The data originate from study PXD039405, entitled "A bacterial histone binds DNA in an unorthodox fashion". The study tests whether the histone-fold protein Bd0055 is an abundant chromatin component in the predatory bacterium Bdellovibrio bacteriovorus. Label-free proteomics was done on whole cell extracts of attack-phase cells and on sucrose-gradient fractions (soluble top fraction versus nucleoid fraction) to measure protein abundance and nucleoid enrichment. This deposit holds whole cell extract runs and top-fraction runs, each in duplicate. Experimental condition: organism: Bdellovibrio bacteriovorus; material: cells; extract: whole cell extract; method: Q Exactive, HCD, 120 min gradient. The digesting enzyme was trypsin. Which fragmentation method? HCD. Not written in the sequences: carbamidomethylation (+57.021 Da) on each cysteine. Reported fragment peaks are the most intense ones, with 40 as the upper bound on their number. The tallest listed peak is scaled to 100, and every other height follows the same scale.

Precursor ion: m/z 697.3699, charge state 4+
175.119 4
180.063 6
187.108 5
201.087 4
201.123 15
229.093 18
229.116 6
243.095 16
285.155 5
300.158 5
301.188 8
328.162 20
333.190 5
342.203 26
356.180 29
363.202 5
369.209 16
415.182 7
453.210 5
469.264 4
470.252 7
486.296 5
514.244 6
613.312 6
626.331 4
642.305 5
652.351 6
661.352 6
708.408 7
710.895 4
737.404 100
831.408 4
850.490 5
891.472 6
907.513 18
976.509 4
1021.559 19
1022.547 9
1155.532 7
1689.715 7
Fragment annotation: {"y_1": 175.119, "y_3": 333.190, "y_4": 470.252, "y_7": 737.404, "y_7 2+": 369.209, "y_8": 850.490, "y_9": 907.513, "y_10": 1021.559, "y_26 3+": 891.472, "b_2": 229.093, "b_3": 328.162, "b_4": 514.244, "b_5": 613.312, "b_11": 1155.532, "y_13-NH3 2+": 652.351, "int GLN": 285.155, "int LGE": 300.158, "int LGED": 415.182}
Top candidate: NNVWVLGEDAGLVVEGLNGLPGIHSAR, secure
Modified residues: none
Molecular formula: C123H196N36O38
Calculated mass: 2785.4511 Da
Precursor mass error: -0.2 ppm
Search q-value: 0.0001
Protein match: dITP/XTP pyrophosphatase (Bd2701, Q6MJR8)
Position in protein: 63-89
Organism: Bdellovibrio bacteriovorus
Neutral mass: 2785.450 Da
Stretches of unproven order: L6-G11, L12-L17, P21-I23, S25-A26